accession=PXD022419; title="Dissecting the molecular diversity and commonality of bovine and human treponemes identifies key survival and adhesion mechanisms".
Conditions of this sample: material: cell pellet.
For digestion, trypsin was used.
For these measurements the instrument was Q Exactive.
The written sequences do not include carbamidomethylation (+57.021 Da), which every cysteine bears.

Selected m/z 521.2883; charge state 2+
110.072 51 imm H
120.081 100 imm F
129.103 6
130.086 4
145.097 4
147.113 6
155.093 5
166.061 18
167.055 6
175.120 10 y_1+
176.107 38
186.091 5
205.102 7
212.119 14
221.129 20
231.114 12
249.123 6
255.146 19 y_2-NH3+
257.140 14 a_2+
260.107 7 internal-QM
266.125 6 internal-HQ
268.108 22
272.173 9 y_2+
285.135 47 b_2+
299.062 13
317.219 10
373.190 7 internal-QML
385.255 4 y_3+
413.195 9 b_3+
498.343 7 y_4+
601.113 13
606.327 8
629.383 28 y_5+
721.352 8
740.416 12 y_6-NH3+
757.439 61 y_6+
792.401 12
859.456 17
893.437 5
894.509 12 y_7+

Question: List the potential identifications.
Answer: FHQMLLPR [99%]

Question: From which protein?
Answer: Glutaconyl-CoA decarboxylase subunit alpha (FUT82_03405, A0AAE6ITU4, Treponema phagedenis), residues 567 to 574; number of other genes with the same peptide: 2.

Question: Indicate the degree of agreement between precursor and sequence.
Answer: The error is +3.0 ppm relative to the theoretical m/z of 521.2868.